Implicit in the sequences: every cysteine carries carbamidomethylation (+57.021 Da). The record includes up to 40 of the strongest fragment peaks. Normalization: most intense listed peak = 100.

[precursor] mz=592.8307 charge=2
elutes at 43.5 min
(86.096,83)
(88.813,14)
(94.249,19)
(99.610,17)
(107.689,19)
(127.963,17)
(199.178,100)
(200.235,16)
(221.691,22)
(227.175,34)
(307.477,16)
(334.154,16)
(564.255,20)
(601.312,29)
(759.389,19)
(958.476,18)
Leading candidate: LIAQGTPDEIK (0.90)
Modifications: none; Matched intensity: 62%; Cleavages seen: 3 of 10; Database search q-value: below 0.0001; From protein: Branched-chain amino acid ABC transporter, ATP-binding protein (livG, A0A0H2UP92); Protein positions: 230-240; Species: Streptococcus pneumoniae; Order not shown by the fragments: A3-Q4, G5-T6, P7-K11
Ions assigned: 601.312 [y5], 759.389 [y7], 958.476 [y9], 227.175 [b2], 199.178 [a2], 86.096 [Imm-L/I]

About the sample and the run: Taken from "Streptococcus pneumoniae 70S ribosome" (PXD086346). The material is from Streptococcus pneumoniae TIGR4. Proteins were cut into peptides with trypsin. Tandem mass spectra were obtained on Q Exactive HF.